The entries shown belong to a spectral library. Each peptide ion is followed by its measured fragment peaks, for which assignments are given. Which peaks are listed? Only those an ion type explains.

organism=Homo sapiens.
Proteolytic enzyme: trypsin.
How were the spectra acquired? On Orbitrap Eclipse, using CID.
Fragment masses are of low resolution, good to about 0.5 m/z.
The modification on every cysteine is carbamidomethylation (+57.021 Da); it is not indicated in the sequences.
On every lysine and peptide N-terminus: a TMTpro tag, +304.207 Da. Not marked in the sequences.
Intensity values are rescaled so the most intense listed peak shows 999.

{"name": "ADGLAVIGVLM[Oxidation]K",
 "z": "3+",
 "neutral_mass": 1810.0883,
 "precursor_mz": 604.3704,
 "ms2": [[550.98, 999, "b9^2"], [501.35, 883, "b8^2"], [680.97, 339, "b11^2"], [416.49, 337, "b6^2"], [451.29, 310, "y1"], [711.44, 239, "y3"], [490.97, 205, "y6^2"], [598.35, 184, "y2"], [472.84, 180, "b7^2"], [831.51, 175, "b6"], [434.33, 154, "y1-NH3 or y5^2"], [944.58, 132, "b7"], [356.31, 127, "y3^2"], [867.46, 113, "y5"], [1001.55, 93, "b8"], [580.38, 79, "y2-H2O"], [732.44, 75, "b5"], [1100.70, 68, "b9"], [712.46, 57, "y3 isotope"], [810.58, 45, "y4"], [945.55, 43, "b7 isotope"], [452.36, 43, "y1 isotope"], [980.53, 42, "y6"], [963.55, 38, "y6-NH3"], [530.36, 33, "b3-H2O"], [868.46, 32, "y5 isotope"]]}
Match confidence: 99%

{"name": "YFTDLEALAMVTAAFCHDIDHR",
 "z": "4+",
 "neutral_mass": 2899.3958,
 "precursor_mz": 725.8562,
 "ms2": [[822.62, 999, "y14^2"], [787.06, 805, "y13^2"], [572.93, 719, "b7^2"], [665.00, 661, "b9^2"], [629.43, 492, "b8^2"], [914.68, 459, "y16^2"], [537.35, 455, "b6^2"], [879.17, 436, "y15^2"], [671.97, 302, "y11^2"], [831.40, 294, "b4"], [979.12, 252, "y17^2"], [621.48, 237, "y10^2"], [780.10, 164, "b11^2"], [857.12, 126, "b13-H2O^2"], [550.36, 110, "y8^2"], [832.40, 88, "b4 isotope"], [1144.61, 85, "b7"], [944.56, 82, "b5"], [312.22, 73, "y2"], [615.38, 61, "b2"], [901.63, 51, "b14^2"], [716.48, 49, "b3"], [698.37, 42, "b3-H2O"]]}
Match confidence: 99%

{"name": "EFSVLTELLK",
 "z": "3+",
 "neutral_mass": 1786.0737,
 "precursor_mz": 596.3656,
 "ms2": [[668.82, 999, "b9^2"], [451.35, 734, "y1"], [612.47, 701, "b8^2"], [546.72, 444, "b7-H2O^2"], [564.43, 352, "y2"], [555.86, 150, "b7^2"], [565.59, 111, "y2 isotope"], [482.43, 107, "b6-H2O^2"], [452.32, 106, "y1 isotope"], [659.57, 49, "y3-H2O"], [440.85, 45, "b5^2"], [491.45, 45, "b6^2"], [880.54, 38, "b5"], [563.38, 30, "b2-H2O"], [767.38, 26, "b4"], [1110.60, 24, "b7"], [881.60, 23, "b5 isotope"], [660.57, 14, "y3-H2O isotope"], [981.55, 11, "b6"]]}
Match confidence: 99%